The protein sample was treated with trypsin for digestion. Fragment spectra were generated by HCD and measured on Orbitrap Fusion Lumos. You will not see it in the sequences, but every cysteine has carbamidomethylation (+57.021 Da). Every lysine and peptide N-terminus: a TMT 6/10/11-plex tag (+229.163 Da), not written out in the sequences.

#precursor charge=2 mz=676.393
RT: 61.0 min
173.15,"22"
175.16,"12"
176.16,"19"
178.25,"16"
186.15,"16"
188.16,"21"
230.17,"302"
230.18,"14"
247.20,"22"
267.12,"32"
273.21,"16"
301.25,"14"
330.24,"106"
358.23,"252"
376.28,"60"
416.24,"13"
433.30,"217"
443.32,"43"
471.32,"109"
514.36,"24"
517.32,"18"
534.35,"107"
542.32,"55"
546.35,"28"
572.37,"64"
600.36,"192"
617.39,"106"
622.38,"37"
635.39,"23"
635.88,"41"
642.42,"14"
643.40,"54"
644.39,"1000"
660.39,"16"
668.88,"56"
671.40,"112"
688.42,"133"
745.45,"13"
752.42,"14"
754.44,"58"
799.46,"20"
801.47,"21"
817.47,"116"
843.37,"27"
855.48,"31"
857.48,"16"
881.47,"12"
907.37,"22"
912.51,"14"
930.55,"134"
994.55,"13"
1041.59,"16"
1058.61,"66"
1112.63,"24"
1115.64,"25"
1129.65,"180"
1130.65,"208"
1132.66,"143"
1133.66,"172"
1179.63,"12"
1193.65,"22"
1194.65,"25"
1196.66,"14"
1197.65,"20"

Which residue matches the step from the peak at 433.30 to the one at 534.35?
The spacing comes out at 101.05. That corresponds to threonine (T), residue mass 101.05.

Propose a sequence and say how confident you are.
QLEAM[+15.9949]TGK
Est. probability: 99%

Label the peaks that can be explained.
mz,ion
230.17,whole tag
330.24,a1
358.23,b1
376.28,y1
433.30,y2
443.32,a2
471.32,b2
517.32,y3-NH3
534.35,y3
572.37,a3
600.36,b3
617.39,y4-CH4SO
643.40,a4
644.39,p-CH4SO^2
671.40,b4
688.42,y5-CH4SO
752.42,y5
754.44,b5-CH4SO
817.47,y6-CH4SO
855.48,b6-CH4SO
881.47,y6
912.51,b7-CH4SO
930.55,y7-CH4SO
994.55,y7

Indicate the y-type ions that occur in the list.
y1, y2, y3, y5, y6 and y7.

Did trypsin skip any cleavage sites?
Missed sites: 0.

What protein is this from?
Small ribosomal subunit protein uS3 (rpsC, B8G1X2), residues 89 to 96.